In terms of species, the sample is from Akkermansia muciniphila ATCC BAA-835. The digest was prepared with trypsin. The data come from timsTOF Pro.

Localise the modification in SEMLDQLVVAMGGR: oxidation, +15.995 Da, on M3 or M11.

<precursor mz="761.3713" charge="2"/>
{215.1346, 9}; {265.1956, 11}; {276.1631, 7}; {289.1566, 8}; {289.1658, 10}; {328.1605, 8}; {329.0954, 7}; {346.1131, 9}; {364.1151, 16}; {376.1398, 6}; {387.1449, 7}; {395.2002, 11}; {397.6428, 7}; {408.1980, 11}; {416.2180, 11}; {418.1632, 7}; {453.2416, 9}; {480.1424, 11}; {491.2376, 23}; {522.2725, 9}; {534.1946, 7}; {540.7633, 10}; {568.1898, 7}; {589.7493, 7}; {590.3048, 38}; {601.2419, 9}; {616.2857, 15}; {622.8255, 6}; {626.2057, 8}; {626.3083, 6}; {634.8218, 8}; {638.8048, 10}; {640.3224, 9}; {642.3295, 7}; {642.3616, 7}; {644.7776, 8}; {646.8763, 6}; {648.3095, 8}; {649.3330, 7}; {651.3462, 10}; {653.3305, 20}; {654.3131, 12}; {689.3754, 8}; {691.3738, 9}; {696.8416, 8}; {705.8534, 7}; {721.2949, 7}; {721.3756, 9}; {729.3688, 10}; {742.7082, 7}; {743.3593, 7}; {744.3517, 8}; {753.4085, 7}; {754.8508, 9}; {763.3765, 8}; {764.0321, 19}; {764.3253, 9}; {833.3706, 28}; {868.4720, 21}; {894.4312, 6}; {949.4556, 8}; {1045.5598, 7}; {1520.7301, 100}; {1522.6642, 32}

Site: M3. Peptide: SEM(+15.99)LDQLVVAMGGR. Fits M3, not M11: y(5) at 491.2376, y(6) at 590.3048 and b(7) at 833.3706.

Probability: 99%
Explained peaks:
* 289.1658 = y(3)
* 346.1131 = b(3)-H2O
* 364.1151 = b(3)
* 491.2376 = y(5)
* 590.3048 = y(6)
* 653.3305 = y(12)^2
* 689.3754 = y(7)
* 729.3688 = prec-CH4SO^2
* 833.3706 = b(7)
* 1045.5598 = y(10)